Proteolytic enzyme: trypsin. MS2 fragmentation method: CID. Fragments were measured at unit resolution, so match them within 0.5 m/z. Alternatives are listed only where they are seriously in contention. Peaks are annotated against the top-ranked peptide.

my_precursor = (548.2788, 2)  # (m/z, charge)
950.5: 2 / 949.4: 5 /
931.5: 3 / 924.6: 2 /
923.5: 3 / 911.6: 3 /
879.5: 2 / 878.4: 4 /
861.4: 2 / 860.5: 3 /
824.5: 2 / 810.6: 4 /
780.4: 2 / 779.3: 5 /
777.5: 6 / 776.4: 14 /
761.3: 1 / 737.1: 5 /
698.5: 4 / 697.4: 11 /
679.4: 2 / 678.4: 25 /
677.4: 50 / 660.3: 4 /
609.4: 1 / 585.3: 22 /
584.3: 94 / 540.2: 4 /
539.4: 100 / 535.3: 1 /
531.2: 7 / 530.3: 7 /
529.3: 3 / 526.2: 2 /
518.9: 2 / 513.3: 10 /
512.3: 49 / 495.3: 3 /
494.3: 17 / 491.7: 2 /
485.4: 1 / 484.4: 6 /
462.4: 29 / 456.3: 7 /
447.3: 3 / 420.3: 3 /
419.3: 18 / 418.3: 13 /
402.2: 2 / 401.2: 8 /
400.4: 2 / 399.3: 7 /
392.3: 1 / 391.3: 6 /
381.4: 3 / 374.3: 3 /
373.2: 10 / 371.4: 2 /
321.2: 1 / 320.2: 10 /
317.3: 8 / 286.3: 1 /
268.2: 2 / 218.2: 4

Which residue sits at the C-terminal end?
Lysine, i.e. K.

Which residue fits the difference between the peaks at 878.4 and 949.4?
The gap amounts to 71.0; the matching residue is alanine (A) at residue mass 71.0.

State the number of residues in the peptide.
10 residues.

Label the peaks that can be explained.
{"y2 +AK": 218.2, "y3 +V": 317.3, "y4 +T": 418.3, "y6 +QM": 677.4, "y7 +V": 776.4, "y8 +F": 923.5, "y8 2+": 462.4, "b3 +GDF": 320.2, "b4 +V": 419.3, "b6 +QM": 678.4, "b7 +T": 779.3, "b8 +V": 878.4, "b9 +A": 949.4, "b4-H2O": 401.2, "b5-H2O": 529.3, "b5-NH3": 530.3, "b8-H2O": 860.5, "b9-H2O": 931.5, "a4": 391.3, "precursor-H2O 2+": 539.4, "b4-H2O isotope": 402.2, "b4 isotope": 420.3, "b6 isotope": 679.4, "y7 isotope": 777.5, "b7 isotope": 780.4, "b8 isotope": 879.5, "y8 isotope": 924.6, "b9 isotope": 950.5}

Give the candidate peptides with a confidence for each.
  GDFVQMTVAK - 99%

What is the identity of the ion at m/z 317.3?
m/z 317.3 is labelled y3, which refers to the last 3 residues (VAK), charge 1+.

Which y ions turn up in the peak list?
y2, y3, y4, y6, y7 and y8.

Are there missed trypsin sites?
None.